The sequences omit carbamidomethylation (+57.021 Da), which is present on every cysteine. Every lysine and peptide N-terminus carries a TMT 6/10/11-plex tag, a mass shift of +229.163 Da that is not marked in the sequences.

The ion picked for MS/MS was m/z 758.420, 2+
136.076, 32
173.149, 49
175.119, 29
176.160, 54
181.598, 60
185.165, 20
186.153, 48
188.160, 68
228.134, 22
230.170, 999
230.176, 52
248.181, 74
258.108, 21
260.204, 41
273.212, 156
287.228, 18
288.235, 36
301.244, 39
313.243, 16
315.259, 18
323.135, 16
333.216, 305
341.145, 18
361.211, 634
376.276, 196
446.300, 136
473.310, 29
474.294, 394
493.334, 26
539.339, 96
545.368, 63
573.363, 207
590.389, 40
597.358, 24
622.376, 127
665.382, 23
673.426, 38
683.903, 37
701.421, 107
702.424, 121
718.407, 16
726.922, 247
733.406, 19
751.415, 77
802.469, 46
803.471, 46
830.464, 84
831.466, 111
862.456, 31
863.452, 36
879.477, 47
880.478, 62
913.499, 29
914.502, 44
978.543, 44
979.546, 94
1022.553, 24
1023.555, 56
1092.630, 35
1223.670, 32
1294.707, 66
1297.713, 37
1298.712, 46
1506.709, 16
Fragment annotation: 376.276 [y1]; 539.339 [y2]; 361.211 [b1]; 474.294 [b2]; 573.363 [b3]; 701.421 [b4]; 830.464 [b5]; 622.376 [y3-CH4SO]; 751.415 [y4-CH4SO]; 879.477 [y5-CH4SO]; 978.543 [y6-CH4SO]; 913.499 [b6-CH4SO]; 333.216 [a1]; 446.300 [a2]; 545.368 [a3]; 673.426 [a4]; 802.469 [a5]; 136.076 [immonium Y]; 230.170 [tag ion]; 803.471 [a5 13C]
Candidate peptides:
#1 MIVQEM(ox)YK	99%
Formula: C62[13C]8H116N12[15N]2O18S2; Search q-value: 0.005; Protein match: NCK interacting protein with SH3 domain (Nckipsd, D3ZWX4); Species: Rattus norvegicus; Precursor neutral mass: 1514.825 Da; Residues the ladder does not order: none

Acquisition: The sample originates from Rattus norvegicus. Conditions of this sample: material: whole brain. The digestion used trypsin. Instrument = Orbitrap Fusion; fragmentation = HCD.